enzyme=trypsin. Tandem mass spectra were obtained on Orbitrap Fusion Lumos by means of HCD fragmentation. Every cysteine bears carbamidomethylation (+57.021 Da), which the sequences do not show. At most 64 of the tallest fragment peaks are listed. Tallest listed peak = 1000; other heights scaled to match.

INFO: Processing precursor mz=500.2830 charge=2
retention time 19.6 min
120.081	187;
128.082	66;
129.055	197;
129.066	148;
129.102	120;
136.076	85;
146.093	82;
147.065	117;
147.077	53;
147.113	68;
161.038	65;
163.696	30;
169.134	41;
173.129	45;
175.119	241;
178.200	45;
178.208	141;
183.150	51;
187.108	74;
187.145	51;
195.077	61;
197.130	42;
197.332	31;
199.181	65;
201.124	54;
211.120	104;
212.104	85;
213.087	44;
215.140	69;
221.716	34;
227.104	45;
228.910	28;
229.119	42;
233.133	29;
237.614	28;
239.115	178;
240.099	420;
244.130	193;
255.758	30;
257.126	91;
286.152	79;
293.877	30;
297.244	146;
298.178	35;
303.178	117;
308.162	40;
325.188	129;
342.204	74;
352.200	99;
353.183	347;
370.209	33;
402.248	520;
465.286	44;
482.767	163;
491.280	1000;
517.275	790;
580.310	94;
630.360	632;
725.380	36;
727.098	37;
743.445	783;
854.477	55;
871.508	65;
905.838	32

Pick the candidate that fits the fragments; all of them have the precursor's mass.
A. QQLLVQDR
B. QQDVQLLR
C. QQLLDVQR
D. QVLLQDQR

It is C, QQLLDVQR. Matched b and y ions per candidate: 7 for A, 4 for B, 9 for C and 3 for D.

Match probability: 0.99
Labelled peaks:
ion	m/z
p-18(2+)	491.280
y_4	517.275
y_6	743.445
y_5	630.360
y_3	402.248
b_2-17	240.099
b_3-17	353.183
y_1	175.119
b_2-18	239.115
y_2	303.178
b_3-18	352.200
b_5-18	580.310
b_2	257.126
y_2-17	286.152
int LLD	342.204
y_7	871.508
y_7-17	854.477
int LD-28	201.124
b_4-18	465.286
int LD	229.119
b_3	370.209